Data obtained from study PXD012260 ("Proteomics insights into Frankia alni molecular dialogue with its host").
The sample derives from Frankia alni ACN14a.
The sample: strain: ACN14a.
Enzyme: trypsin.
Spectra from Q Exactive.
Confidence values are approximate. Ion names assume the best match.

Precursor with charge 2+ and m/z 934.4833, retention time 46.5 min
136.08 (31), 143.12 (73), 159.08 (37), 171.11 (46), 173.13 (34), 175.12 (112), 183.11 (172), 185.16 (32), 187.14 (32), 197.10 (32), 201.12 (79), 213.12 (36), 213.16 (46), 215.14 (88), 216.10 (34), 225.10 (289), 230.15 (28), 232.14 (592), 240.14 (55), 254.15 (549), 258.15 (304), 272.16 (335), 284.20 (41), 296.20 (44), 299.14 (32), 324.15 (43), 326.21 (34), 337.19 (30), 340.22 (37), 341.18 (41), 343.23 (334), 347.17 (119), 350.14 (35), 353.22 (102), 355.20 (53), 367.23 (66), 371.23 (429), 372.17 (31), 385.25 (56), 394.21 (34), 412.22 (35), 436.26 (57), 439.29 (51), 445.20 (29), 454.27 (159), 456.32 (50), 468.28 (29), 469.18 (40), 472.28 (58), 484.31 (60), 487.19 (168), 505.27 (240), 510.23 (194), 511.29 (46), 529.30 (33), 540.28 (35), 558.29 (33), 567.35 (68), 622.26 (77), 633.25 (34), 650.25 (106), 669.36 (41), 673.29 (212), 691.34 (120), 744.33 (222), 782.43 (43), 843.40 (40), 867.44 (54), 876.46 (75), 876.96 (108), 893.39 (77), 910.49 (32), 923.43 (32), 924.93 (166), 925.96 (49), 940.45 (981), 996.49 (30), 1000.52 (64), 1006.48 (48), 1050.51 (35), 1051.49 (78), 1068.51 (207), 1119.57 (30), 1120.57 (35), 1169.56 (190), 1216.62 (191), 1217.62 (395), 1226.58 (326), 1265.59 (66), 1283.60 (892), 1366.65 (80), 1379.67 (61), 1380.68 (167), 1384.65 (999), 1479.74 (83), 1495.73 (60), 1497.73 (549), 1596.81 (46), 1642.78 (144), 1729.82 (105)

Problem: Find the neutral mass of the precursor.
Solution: 1866.952 Da = 2 × (m/z − 1.00728).

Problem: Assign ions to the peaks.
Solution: y1 +R 175.12, y2 +G 232.14, y3 +D 347.17, y4 +Y 510.23, y5 +Y 673.29, y6 +A 744.33, y7 +V 843.40, y8 +P 940.45, y9 +Q 1068.51, y10 +T 1169.56, y11 +G 1226.58, y12 +G 1283.60, y13 +T 1384.65, y14 +L 1497.73, y15 +V 1596.81, b2 +IS 201.12, b3 +A 272.16, b4 +V 371.23, b5 +L 484.31, y8-NH3 923.43, y9-H2O 1050.51, y9-NH3 1051.49, y12-H2O 1265.59, y13-H2O 1366.65, y14-H2O 1479.74, b2-H2O 183.11, b3-H2O 254.15, b4-H2O 353.22, b6-H2O 567.35, b9-H2O 782.43, a2 173.13, a4 343.23, a5 456.32, internal AV-CO 143.12, internal SA 159.08, internal AV 171.11, internal VL-CO 185.16, internal LT-CO 187.14, internal VL 213.16, internal LT 215.14, internal TGG 216.10, internal SAV-H2O 240.14, internal SAV 258.15, internal AVL 284.20, internal AVLT 385.25, imm(Y) 136.08

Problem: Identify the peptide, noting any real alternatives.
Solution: ISAVLTGGTQPVAYYDGR
ID confidence: 99%
Looks chimeric with: HSFDYPLLSDADGSVSR, charge 2, m/z 933.44; its peaks: b2 225.10, b3 372.17, b4 487.19, y5 505.27, b5 650.25, y7 691.34, y10 1006.48, y11 1119.57, y12 1216.62, y13 1379.67